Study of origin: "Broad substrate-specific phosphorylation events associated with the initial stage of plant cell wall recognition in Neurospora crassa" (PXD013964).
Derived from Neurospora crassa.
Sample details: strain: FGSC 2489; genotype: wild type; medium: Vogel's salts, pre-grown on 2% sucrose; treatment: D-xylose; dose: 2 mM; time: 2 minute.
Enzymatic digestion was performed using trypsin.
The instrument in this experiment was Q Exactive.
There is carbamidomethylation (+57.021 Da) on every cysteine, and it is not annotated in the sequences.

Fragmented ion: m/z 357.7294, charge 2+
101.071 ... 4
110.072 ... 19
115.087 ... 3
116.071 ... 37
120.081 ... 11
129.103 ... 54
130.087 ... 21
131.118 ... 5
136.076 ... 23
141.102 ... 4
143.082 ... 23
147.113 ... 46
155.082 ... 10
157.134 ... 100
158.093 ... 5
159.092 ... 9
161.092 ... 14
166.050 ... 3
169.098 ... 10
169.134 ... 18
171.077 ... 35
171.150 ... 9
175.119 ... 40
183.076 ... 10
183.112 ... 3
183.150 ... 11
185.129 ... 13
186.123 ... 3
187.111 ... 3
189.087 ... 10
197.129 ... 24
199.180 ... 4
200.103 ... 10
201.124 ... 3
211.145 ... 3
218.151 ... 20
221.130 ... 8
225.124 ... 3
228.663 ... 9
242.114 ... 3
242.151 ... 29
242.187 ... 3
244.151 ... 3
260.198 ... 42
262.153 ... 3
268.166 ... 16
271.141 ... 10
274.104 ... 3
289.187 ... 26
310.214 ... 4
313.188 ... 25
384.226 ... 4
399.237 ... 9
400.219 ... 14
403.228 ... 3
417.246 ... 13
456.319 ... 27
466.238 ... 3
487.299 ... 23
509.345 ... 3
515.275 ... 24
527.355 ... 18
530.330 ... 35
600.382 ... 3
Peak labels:
ion	m/z
y1 +K	147.113
y2 +A	218.151
y3 +A	289.187
y4 +Q	417.246
y5 +I	530.330
b2 +AI	185.129
y1-H2O	129.103
y1-NH3	130.087
y2-NH3	201.124
y4-H2O	399.237
y4-NH3	400.219
a2	157.134
internal QAA	271.141
internal IQA	313.188
internal IQAA	384.226
imm(Q)	101.071
Candidate peptides:
- AIIQAAK [very high, 98%]
PTMs: none; Elemental formula: C32H59N9O9; Mass error: +0.9 ppm; Backbone bonds with an ion: 5 of 6; Protein match: Nucleolar protein 56 (NCU06943, Q7S0H3); Protein positions: 253-259; Species: Neurospora crassa; Observed mass: 713.444 Da